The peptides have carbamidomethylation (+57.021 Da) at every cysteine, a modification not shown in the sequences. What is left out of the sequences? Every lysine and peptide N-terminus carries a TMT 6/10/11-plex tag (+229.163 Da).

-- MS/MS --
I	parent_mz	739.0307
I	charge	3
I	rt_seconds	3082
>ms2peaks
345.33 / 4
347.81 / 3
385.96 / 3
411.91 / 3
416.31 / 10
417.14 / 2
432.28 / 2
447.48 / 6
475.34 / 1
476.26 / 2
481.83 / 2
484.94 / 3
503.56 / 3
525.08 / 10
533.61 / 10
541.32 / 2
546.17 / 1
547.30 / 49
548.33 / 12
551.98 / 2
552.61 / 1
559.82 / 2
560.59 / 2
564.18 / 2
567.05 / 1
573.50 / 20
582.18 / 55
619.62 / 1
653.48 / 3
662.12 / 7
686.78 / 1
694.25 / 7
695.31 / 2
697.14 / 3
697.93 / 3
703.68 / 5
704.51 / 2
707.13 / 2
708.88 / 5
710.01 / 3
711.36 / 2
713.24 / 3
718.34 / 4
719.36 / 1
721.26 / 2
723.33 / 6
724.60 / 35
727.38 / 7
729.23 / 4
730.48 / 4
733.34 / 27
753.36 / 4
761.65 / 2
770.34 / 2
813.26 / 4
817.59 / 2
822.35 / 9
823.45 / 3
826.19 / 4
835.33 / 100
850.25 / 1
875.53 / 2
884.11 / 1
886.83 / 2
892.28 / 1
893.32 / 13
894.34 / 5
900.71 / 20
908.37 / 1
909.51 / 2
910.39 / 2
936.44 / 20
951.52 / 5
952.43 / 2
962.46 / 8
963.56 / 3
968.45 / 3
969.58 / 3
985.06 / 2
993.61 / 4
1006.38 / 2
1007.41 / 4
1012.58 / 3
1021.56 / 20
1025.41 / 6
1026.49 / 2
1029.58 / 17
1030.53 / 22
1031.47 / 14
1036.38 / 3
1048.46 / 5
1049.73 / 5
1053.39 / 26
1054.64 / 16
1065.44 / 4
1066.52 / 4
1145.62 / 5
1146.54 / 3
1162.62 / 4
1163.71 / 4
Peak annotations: y4 = 416.31, y7 +PTR = 770.34, y9 +PT = 968.45, y10^2 +P = 533.61, y11 +P = 1162.62, y11^2 = 582.18, y15^2 = 835.33, y17^2 +SD = 936.44, b2 +DS = 432.28, b3 +D = 547.30, b4 +F = 694.25, b5 +Q = 822.35, b6 +A = 893.32, b7 +C = 1053.39, b11^2 = 723.33, b14^2 +PTR = 900.71, b7-NH3 = 1036.38, prec-H2O^3 = 733.34, y4 isotope = 417.14, b3 isotope = 548.33, b4 isotope = 695.31, b5 isotope = 823.45, b6 isotope = 894.34
Proposed sequence: DSDFQACPPPTPTRPGSR 99%
Mods: only the fixed ones
Explained intensity: 52%
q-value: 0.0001
Protein: Reticulon-4 receptor-like 2 (Rtn4rl2, Q7M6Z0)
Position in protein: 304-321

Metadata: The sample was sourced from Mus musculus. The digesting enzyme was trypsin. Fragmentation was done with CID. Fragment m/z values are accurate only to about 0.5.